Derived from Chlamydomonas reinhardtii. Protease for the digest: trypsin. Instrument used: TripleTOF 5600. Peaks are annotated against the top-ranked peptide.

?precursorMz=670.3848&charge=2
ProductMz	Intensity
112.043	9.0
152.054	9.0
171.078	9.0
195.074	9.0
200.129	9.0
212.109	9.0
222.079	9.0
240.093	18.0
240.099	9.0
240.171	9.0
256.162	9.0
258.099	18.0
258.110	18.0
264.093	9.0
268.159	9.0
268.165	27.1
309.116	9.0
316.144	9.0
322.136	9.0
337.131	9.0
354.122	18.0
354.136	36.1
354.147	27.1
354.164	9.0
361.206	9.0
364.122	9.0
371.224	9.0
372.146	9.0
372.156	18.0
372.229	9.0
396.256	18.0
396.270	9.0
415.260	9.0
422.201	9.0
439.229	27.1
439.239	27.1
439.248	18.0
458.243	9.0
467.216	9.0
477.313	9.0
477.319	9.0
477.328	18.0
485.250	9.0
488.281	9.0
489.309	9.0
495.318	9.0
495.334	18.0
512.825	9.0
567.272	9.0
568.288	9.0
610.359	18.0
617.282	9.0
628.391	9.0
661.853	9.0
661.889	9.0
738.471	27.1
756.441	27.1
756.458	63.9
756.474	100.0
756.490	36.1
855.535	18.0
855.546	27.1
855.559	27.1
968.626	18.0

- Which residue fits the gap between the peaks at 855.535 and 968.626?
  Observed 113.091, residue mass 113.084, matched to leucine or isoleucine (L/I).

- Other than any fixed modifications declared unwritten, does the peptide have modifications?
  No.

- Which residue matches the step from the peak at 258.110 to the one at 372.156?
  Spacing 114.046 -> asparagine (N), residue mass 114.043.

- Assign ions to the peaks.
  {"y3+ +VDK": 361.206, "y4+ +K": 489.309, "y7+ +PGI": 756.458, "y8+ +V": 855.535, "y9+ +I": 968.626, "b2+ +EQ": 258.110, "b3+ +N": 372.156, "b2-H2O+": 240.099, "b3-H2O+": 354.136, "b4-H2O+": 467.216, "b5-NH3+": 567.272, "internal PGI": 268.165, "internal PGIKV": 495.334, "internal PGIKVD": 610.359}

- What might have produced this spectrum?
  {"EQNIVPGIKVDK": "99%"}

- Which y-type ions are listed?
  y3, y4, y7, y8 and y9.